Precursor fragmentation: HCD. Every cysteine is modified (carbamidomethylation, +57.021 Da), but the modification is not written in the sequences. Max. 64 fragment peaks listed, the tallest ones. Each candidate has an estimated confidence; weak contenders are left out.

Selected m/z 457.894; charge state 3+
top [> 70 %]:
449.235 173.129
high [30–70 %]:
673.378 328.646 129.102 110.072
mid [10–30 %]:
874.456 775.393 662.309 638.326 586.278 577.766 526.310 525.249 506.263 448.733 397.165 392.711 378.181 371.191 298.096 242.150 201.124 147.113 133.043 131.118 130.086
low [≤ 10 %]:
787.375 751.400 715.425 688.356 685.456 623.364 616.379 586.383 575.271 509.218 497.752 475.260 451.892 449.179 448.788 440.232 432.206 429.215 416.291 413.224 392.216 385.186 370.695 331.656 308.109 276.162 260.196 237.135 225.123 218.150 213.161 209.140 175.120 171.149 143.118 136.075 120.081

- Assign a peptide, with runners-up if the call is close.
  SLCHVIHFCAK
ID confidence: confident
Other possibilities: none in contention

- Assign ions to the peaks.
  immonium H (110.072), immonium F (120.081), y1-H2O (129.102), y1-NH3 (130.086), immonium C(cam) (133.043), y1 (147.113), a2 (173.129), b2 (201.124), y2 (218.150), y5++ (331.656), y3 (378.181), internal CHV (397.165), precursor-H2O+++ (451.892), b8++ (497.752), y8++ (506.263), y4 (525.249), b9++ (577.766), y9++ (586.278), y5 (662.309), y6 (775.393), y7 (874.456)

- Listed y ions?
  y1, y2, y3, y4, y5, y6, y7, y8 and y9.